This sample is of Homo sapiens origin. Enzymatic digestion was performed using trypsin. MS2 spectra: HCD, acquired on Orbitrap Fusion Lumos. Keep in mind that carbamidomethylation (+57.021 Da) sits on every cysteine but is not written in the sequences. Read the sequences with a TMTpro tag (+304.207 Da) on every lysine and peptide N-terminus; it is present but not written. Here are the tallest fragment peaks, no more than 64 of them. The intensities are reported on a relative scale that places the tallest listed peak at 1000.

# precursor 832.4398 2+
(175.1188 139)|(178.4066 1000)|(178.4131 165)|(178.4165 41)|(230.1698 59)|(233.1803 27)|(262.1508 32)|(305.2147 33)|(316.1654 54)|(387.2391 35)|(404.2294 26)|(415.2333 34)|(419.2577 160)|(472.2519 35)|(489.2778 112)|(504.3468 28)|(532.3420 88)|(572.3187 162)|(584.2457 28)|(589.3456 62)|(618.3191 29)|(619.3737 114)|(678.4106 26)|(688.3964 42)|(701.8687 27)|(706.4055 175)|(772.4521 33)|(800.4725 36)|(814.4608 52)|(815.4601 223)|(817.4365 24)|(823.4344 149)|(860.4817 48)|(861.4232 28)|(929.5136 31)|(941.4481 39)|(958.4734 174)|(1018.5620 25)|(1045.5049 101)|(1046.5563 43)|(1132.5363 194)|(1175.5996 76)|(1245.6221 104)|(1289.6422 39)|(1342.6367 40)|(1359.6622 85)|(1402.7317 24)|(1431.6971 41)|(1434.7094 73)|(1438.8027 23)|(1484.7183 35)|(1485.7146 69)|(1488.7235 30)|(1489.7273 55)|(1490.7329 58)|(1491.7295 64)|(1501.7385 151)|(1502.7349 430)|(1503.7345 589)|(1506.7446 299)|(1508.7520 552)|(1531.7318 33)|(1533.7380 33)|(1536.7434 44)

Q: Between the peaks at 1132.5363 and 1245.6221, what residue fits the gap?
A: The spacing of 113.0858 matches leucine or isoleucine (L/I), whose residue mass is 113.0841.

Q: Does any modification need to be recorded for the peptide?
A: No modification to report.

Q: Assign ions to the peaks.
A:
1132.5363  y10+
706.4055  b4+
958.4734  y8+
419.2577  b1+
823.4344  p-H2O++
175.1188  y1+
619.3737  b3+
489.2778  y4+
1245.6221  y11+
1045.5049  y9+
532.3420  b2+
1175.5996  b8+
860.4817  b6+
1046.5563  b7+
688.3964  b4-H2O+
941.4481  y8-NH3+
1289.6422  b9+
472.2519  y4-NH3+
305.2147  tag ion
262.1508  y2+
618.3191  y5+
584.2457  internal PGWEN
504.3468  a2+
861.4232  y7+
678.4106  a4+
1018.5620  a7+
1402.7317  b10+

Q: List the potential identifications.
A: NLSSPGWENISR (99%)

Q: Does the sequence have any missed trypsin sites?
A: Missed cleavages: none.